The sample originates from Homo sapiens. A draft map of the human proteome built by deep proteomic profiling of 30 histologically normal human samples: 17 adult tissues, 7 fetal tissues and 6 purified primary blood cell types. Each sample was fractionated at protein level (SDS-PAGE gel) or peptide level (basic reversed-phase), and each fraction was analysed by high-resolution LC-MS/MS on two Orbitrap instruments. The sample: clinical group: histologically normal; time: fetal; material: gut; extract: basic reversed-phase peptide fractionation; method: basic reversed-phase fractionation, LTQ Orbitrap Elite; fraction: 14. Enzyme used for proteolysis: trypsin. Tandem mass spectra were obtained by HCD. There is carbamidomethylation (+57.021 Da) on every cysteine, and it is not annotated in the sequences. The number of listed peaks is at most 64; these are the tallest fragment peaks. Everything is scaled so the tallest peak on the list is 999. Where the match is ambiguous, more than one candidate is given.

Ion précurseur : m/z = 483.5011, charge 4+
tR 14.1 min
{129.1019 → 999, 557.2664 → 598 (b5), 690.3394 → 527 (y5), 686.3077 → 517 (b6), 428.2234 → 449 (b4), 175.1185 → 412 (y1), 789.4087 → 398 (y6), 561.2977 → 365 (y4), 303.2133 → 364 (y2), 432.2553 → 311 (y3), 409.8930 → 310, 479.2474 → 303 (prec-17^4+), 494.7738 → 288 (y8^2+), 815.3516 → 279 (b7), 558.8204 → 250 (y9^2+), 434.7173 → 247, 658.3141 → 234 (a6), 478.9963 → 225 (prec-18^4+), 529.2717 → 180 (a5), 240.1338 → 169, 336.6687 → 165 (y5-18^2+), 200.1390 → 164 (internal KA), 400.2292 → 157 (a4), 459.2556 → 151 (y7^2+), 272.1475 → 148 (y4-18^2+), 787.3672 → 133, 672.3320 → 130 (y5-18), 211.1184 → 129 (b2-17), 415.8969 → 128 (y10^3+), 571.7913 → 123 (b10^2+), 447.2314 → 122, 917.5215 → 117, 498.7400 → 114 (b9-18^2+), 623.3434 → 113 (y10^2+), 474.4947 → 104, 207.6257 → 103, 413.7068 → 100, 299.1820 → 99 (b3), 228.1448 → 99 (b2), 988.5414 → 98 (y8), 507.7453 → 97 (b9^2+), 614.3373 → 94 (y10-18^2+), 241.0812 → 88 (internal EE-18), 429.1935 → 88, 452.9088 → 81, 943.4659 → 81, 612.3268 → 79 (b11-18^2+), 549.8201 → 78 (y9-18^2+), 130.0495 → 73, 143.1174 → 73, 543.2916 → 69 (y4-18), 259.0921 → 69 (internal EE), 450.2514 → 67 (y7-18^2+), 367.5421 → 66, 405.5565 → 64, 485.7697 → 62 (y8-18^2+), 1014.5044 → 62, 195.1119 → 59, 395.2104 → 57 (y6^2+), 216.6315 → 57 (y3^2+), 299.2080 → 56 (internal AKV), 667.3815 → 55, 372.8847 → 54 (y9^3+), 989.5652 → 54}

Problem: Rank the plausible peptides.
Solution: ARAEEEEKAKVEEQ(+0.98)KR
Posterior probability: 99%
Other possibilities: none